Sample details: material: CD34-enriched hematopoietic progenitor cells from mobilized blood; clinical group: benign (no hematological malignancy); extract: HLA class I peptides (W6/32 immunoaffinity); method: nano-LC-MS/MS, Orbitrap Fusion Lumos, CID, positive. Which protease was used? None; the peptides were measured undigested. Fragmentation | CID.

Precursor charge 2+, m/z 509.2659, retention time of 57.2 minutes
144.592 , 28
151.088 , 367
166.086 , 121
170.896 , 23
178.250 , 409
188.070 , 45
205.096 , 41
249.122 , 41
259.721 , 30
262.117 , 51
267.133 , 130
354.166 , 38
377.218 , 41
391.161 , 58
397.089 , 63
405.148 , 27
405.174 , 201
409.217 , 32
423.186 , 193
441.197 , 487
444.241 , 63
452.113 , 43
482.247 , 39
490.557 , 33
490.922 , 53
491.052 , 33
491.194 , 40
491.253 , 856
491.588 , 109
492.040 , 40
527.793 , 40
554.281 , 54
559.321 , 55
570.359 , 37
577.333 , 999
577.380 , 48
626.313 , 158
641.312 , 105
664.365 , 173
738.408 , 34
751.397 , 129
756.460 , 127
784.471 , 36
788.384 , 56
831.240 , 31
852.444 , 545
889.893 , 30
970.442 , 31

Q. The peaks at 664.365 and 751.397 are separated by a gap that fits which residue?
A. Measured gap 87.032 versus residue mass 87.032: a match to serine (S).

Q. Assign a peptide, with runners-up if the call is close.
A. {"KTFSISSTF": "high"}

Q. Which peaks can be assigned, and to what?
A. 166.086 (y1); 267.133 (y2); 354.166 (y3); 441.197 (y4); 554.281 (y5); 641.312 (y6); 788.384 (y7); 377.218 (b3); 577.333 (b5); 664.365 (b6); 751.397 (b7); 852.444 (b8); 249.122 (y2-18); 423.186 (y4-18); 559.321 (b5-18)

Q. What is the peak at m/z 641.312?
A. m/z 641.312, ion y6, the last 6 residues (SISSTF), charge 1+.

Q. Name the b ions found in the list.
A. b3, b5, b6, b7 and b8.

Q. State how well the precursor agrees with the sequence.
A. The calculated m/z is 509.2662, so the error is -0.6 ppm.

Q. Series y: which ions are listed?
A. y1, y2, y3, y4, y5, y6 and y7.